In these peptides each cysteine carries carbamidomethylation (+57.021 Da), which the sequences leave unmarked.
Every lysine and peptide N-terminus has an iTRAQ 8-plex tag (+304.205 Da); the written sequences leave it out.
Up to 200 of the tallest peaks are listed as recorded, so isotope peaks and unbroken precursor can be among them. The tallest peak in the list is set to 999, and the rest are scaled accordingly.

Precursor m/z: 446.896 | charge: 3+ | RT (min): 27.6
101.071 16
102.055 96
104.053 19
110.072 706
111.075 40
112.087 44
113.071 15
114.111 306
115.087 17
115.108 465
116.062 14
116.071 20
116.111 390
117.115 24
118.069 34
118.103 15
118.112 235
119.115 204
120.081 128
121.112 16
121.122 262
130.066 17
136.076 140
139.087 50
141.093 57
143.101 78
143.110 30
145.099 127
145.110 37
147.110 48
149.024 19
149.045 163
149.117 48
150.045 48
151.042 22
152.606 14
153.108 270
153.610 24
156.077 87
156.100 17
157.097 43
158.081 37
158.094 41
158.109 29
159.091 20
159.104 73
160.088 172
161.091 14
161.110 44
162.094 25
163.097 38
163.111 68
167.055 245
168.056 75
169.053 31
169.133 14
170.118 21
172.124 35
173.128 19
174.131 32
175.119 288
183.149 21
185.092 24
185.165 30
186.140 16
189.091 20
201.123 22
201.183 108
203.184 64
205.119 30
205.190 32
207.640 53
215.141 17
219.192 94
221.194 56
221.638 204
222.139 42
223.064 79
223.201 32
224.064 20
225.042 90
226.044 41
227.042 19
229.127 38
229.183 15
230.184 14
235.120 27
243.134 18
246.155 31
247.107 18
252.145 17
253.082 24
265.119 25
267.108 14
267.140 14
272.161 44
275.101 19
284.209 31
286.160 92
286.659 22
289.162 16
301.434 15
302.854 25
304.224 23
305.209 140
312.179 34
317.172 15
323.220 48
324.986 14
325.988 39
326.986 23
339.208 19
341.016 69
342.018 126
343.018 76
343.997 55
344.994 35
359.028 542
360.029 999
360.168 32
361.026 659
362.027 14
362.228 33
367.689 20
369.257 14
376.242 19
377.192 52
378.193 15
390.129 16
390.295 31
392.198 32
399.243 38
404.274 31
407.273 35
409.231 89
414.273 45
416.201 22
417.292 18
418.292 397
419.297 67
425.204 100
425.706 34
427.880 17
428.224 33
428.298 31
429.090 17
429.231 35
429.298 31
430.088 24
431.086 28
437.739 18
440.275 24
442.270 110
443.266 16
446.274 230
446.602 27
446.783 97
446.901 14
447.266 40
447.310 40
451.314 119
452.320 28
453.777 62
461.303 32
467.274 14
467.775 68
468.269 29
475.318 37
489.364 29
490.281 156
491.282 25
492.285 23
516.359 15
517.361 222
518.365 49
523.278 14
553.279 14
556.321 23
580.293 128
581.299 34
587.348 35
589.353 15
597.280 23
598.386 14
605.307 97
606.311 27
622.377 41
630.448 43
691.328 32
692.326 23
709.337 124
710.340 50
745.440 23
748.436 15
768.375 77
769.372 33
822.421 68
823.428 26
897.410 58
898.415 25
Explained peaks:
immonium E: 102.06
immonium M: 104.05
immonium H: 110.07
immonium H iso1: 111.08
immonium R-NH3: 112.09
reporter: 114.11
reporter: 115.11
reporter: 116.11
reporter: 117.12
reporter: 118.10
reporter: 118.11
reporter: 119.12
reporter: 121.11
reporter: 121.12
immonium Y: 136.08
y1-NH3+: 158.09
y1+: 175.12
b1++: 221.64
b1++ iso1: 222.14
y2-NH3+: 229.13
y2+: 246.16
b2++: 286.16
b2++ iso1: 286.66
intact tag: 305.21
y3-NH3+: 360.17
b3++: 367.69
y3+: 377.19
y3+ iso1: 378.19
a1+: 414.27
b4-H2O++: 416.20
b4++: 425.20
b4++ iso1: 425.71
b1+: 442.27
y4+: 490.28
y4+ iso1: 491.28
y5+: 605.31
y5+ iso1: 606.31
y6+: 768.38
y6+ iso1: 769.37
y7+: 897.41
y7+ iso1: 898.42
Best match: HEYDIMAR, secure, 99%
Modified residues: only the fixed ones
Theoretical neutral mass: 1337.6705 Da
Precursor neutral mass: 1337.666 Da
Order taken from the database: none

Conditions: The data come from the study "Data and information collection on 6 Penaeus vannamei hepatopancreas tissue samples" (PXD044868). The biological source of the sample is Penaeus vannamei. Experimental condition: material: hepatopancreas; treatment: white spot syndrome virus infection; time: 12 h post infection. Proteins were proteolysed with trypsin. MS instrument: Q Exactive HF.